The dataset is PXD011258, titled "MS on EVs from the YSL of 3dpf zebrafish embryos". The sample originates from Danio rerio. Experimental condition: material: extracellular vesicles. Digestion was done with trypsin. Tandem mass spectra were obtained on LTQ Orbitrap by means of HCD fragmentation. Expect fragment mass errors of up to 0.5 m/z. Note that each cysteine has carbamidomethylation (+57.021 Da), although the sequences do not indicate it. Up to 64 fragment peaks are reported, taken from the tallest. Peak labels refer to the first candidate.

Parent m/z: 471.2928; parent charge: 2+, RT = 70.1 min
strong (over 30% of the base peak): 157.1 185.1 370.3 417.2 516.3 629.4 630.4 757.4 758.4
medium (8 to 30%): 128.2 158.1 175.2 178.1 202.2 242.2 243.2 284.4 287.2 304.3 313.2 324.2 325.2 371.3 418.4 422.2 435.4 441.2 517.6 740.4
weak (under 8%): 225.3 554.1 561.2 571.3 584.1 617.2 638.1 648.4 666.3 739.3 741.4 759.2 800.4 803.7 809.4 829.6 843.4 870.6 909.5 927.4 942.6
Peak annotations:
157.1	a2 or y1-H2O
175.2	y1
185.1	b2
287.2	y2-NH3
304.3	y2
313.2	b3
417.2	y3
418.4	y3 iso1
516.3	y4
629.4	y5
630.4	y5 iso1
740.4	y6-NH3
741.4	y6-NH3 iso1
757.4	y6
758.4	y6 iso1
870.6	y7
Sequence: ALQLVLER, 99%
Mods: none
Molecular formula: C42H76N12O12
Calculated mass: 940.5706 Da
Intensity explained: 65%
Neutral mass: 940.571 Da
Termini: one end was not made by the enzyme
Residues the ladder does not order: none